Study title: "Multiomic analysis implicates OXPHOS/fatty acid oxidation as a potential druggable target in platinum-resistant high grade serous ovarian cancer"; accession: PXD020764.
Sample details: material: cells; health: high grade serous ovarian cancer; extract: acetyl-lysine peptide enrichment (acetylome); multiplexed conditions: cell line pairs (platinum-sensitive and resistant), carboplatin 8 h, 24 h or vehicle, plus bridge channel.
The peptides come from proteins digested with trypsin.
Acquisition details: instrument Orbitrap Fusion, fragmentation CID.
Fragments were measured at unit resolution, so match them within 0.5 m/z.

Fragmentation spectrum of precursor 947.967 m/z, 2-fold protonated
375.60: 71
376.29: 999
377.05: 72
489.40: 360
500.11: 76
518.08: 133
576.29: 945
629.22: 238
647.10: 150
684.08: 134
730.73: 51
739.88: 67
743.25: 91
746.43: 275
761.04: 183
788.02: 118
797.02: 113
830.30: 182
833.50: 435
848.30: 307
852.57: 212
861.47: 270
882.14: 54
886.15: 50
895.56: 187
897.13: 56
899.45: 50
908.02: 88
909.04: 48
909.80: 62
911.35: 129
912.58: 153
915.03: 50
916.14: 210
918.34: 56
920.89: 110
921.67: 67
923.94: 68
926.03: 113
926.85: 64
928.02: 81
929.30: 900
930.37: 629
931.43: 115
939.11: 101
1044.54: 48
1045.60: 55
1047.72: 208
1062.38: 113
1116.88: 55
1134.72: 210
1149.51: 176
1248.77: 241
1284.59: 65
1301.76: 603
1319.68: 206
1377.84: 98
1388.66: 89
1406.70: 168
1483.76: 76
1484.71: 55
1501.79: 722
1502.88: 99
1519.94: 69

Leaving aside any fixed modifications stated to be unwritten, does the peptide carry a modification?
Yes, it is modified: acetylation on the N-terminus, acetylation on K11 and a TMT 6/10/11-plex tag on K14.

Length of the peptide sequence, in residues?
14 residues in total.

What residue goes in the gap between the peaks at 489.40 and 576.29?
The observed gap, 86.89, agrees with the residue mass of serine (S), 87.03.

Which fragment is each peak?
- 376.29: y1
- 489.40: y2
- 576.29: y3
- 746.43: y4
- 833.50: y5
- 1047.72: y7
- 1134.72: y8
- 1248.77: y9
- 1377.84: y10
- 739.88: y11++
- 797.02: y12++
- 861.47: y13++
- 518.08: b4
- 647.10: b5
- 848.30: b7
- 1062.38: b9
- 1149.51: b10
- 1319.68: b11
- 1406.70: b12
- 788.02: y12-H2O++
- 852.57: y13-H2O++
- 500.11: b4-H2O
- 629.22: b5-H2O
- 743.25: b6-H2O
- 830.30: b7-H2O
- 929.30: b8-H2O
- 1044.54: b9-H2O
- 1045.60: b9-NH3
- 1388.66: b12-H2O
- 1501.79: b13-H2O
- 939.11: p-H2O++
- 930.37: b8-H2O 13C
- 1502.88: b13-H2O 13C

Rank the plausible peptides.
(ac)-MENTENSVDSK(ac)SIK(tmt)
Confidence in the match: near certain